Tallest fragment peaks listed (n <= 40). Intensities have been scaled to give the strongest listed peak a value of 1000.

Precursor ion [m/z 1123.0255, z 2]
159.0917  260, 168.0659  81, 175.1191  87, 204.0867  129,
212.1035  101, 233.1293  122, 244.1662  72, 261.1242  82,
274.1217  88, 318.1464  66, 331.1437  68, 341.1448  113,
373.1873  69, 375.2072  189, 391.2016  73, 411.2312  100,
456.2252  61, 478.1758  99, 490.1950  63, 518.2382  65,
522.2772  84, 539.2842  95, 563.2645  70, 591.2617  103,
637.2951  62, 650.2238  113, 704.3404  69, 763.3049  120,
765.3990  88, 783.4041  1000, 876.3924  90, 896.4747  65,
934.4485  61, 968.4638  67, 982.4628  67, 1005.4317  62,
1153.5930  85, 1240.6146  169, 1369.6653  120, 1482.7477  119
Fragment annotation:
783.4041  y(7)
1240.6146  y(12)
233.1293  internal PY-CO
763.3049  b(7)
1369.6653  y(13)
1482.7477  y(14)
650.2238  b(6)
591.2617  internal PYGC[Carbamidomethyl]I
411.2312  y(3)
478.1758  internal PYGC[Carbamidomethyl]
539.2842  y(5)
876.3924  b(8)
274.1217  internal C[Carbamidomethyl]I
765.3990  y(7)-H2O
1153.5930  y(11)
261.1242  internal PY
373.1873  internal PFGA
704.3404  internal PYGC[Carbamidomethyl]IL
331.1437  internal GC[Carbamidomethyl]I
318.1464  internal PYG
896.4747  y(8)
490.1950  b(5)
637.2951  internal PFGATY
1005.4317  b(9)
Ranking:
  GDPYGC[Carbamidomethyl]ILESGEAIPFGATYK (99%)
Modified residues: carbamidomethylation on C6
Molecular formula: C101H149N23O33S
Calculated monoisotopic mass: 2244.0409 Da
Precursor error: -2.0 ppm
Matched intensity: 66%
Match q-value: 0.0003
Protein: Abnormal cell migration protein 18-like fibronectin type I domain-containing protein (M513_12532, A0A085MX87)
Residues whose order the peaks leave open: G1-G5, G11-A13, P15-F16, G17-A18, T19-K21

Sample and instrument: The sample was taken from Trichuris suis. Proteolytic enzyme: trypsin. The spectra were recorded on Q Exactive.